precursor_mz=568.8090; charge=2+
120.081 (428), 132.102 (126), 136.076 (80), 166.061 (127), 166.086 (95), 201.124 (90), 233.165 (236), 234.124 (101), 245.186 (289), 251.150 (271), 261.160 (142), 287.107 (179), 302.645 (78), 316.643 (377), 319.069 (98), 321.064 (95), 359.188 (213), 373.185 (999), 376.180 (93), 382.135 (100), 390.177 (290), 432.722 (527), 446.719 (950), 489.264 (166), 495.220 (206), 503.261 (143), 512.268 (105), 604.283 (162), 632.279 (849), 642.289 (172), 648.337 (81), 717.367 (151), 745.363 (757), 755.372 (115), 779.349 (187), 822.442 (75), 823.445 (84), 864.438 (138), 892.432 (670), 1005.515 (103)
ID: IHDEHLFII
Probability correct: 99%
Formula: C54H81N13O14 | Intensity explained: 71% | Bond coverage: 7 of 8 | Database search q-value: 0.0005 | Protein match: Tryptophan 2,3-dioxygenase (TDO2, P48775) | Position in protein: 66-74 | Organism: Homo sapiens | Precursor neutral mass: 1135.603 Da | Residues the ladder does not order: D3-E4
Annotation:
Imm-F: 120.081
y1: 132.102
internal-LF-28: 233.165
y2: 245.186
b2: 251.150
internal-LF: 261.160
b5^2: 316.643
b6^2: 373.185
internal-HDE: 382.135
b7^2: 446.719
b4: 495.220
b8^2: 503.261
y8^2: 512.268
a5: 604.283
b5: 632.279
a6: 717.367
b6: 745.363
a7: 864.438
b7: 892.432
b8: 1005.515

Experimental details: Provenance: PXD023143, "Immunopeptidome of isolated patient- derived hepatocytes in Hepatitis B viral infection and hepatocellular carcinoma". The origin of the sample is Homo sapiens. Conditions of this sample: extract: HLA-I bound peptides (immunoprecipitation). The peptides were measured without protease digestion. The spectra come from Orbitrap Fusion Lumos, and fragmentation was by HCD.